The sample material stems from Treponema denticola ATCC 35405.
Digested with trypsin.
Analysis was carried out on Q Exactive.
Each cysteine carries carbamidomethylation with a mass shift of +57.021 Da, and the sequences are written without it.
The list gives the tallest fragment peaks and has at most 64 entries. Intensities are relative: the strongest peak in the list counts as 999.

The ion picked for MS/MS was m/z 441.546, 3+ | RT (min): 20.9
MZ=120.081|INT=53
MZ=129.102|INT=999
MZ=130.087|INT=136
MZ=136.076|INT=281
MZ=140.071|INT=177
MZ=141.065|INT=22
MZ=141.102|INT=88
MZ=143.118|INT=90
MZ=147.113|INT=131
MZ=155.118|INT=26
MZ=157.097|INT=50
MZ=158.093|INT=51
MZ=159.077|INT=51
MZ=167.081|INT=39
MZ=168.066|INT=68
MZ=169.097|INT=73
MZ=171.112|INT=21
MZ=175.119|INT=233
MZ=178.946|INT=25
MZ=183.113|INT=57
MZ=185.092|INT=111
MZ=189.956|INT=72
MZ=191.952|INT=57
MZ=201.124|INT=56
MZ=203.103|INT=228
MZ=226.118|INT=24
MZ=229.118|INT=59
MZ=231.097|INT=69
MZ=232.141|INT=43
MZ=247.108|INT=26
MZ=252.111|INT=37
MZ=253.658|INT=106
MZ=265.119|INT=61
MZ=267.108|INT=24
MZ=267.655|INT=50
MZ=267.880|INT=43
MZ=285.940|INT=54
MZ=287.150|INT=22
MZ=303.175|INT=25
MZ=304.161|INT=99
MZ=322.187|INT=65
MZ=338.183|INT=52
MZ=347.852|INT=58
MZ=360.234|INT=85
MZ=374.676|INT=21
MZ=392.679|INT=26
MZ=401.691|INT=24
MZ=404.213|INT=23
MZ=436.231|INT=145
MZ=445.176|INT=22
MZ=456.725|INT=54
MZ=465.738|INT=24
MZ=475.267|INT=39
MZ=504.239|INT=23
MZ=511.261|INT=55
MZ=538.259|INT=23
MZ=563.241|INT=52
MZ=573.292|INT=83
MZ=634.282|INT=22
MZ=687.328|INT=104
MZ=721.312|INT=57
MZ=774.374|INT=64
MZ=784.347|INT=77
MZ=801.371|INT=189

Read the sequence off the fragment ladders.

The precursor m/z of 441.546 at charge 3+ translates to a neutral mass of 1321.616 Da.

y fragments, read from the C-terminus, starting with one water and one proton (19.018):
y1 175.119: +156.101 = R
y2 322.187: +147.068 = F
y3 436.231: +114.044 = N
y4 573.292: +137.061 = H
y5 687.328: +114.036 = N
y6 801.371: +114.043 = N
From the final y ion to the full peptide (MH+): 521.25 = unidentified residues

These steps get as far as {521.25}NNHNFR, leaving the gaps open.

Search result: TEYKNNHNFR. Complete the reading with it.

- TEYK: calculated 521.249, observed 521.25
Peptide mass: 1321.616 Da (calculated).

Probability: 0.99
Peak assignments:
immonium F: 120.081
immonium Y: 136.076
y1-NH3: 158.093
y1: 175.119
a2: 203.103
b2: 231.097
y4++: 287.150
y2: 322.187
y6-NH3++: 392.679
y3: 436.231
y7-NH3++: 456.725
b4-H2O: 504.239
y8-NH3++: 538.259
y4: 573.292
y5: 687.328
y6-NH3: 784.347
y6: 801.371